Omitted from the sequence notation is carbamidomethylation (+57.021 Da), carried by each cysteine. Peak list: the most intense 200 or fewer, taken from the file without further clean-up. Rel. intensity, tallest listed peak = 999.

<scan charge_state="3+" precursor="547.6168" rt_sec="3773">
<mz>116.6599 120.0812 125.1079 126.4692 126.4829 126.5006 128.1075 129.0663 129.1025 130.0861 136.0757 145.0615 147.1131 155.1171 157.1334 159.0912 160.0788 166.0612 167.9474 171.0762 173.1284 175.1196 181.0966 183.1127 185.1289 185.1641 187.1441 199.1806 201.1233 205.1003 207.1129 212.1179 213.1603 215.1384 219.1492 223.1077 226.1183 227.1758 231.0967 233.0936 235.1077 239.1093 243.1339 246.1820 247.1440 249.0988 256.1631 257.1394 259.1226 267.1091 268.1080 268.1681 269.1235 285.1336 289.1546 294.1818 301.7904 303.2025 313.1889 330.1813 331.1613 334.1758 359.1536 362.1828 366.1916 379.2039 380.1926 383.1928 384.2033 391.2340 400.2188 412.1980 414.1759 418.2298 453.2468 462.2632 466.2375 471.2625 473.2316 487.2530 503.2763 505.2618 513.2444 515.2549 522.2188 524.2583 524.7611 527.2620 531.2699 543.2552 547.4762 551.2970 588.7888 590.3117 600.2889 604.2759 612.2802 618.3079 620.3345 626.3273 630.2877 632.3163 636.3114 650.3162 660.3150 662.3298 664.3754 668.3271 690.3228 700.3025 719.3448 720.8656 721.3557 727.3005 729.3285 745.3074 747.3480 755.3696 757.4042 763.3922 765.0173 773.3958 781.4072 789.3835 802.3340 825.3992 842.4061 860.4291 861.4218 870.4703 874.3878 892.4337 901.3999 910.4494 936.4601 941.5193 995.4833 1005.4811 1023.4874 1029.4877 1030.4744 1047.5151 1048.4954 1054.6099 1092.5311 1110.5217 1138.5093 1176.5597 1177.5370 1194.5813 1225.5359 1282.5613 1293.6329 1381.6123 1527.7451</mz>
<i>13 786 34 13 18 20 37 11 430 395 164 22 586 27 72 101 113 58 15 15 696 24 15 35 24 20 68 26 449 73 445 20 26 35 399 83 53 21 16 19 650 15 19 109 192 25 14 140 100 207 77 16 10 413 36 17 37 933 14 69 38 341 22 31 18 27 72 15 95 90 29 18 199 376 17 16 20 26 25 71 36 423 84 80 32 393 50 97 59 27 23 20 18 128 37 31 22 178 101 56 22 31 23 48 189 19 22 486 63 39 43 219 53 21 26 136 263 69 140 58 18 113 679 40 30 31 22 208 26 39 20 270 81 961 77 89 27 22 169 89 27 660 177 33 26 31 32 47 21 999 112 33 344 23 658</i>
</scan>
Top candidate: ISFVFHELYSN[Deamidated]GVK, firm, 99%
Chemical formula: C78H113N17O22; Calculated monoisotopic mass: 1639.8246 Da; Mass error: +2.4 ppm; Observed mass: 1639.829 Da; Residues the ladder does not order: none
Marked peaks: 1194.5813 (y10+); 910.4494 (y8+); 303.2025 (y3+); 120.0812 (immonium F); 173.1284 (a2+); 781.4072 (y7+); 1047.5151 (y9+); 1527.7451 (y13+); 235.1077 (int(SF)); 147.1131 (y1+); 668.3271 (y6+); 201.1233 (b2+); 207.1129 (int(SF-CO)); 129.1025 (y1-H2O+); 505.2618 (y5+); 285.1336 (int(FH)); 219.1492 (int(FV-CO)); 130.0861 (y1-NH3+); 524.2583 (y9++); 418.2298 (y4+); 1293.6329 (y11+); 334.1758 (int(SFV)); 892.4337 (y8-H2O+); 720.8656 (y12++); 860.4291 (b7+); 267.1091 (int(HE)); 414.1759 (int(FHE)); 247.1440 (int(FV)); 136.0757 (immonium Y); 257.1394 (int(FH-CO)); 246.1820 (y2+); 527.2620 (int(FHEL)); 384.2033 (int(VFH)); 1029.4877 (y9-H2O+); 513.2444 (int(VFHE)); 515.2549 (y9-H2O++); 380.1926 (int(HEL)); 330.1813 (b3-H2O+); 755.3696 (y13-H2O++); 531.2699 (int(FVFH)); 763.3922 (y7-H2O+); 524.7611 (y9++ isotope); 650.3162 (y6-H2O+); 1176.5597 (y10-H2O+); 183.1127 (b2-H2O+); 215.1384 (int(EL-CO)); 362.1828 (int(HEL-H2O)); 400.2188 (y4-H2O+); 543.2552 (int(HELY)); 1030.4744 (y9-NH3+); 249.0988 (int(HE-H2O)); 359.1536 (int(SN[Deamidated]GV)); 1177.5370 (y10-NH3+); 243.1339 (int(EL)); 588.7888 (y10-H2O++); 366.1916 (b6++)

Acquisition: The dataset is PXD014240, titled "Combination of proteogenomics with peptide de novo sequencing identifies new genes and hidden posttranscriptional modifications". organism=Sordaria macrospora. The digesting enzyme was trypsin.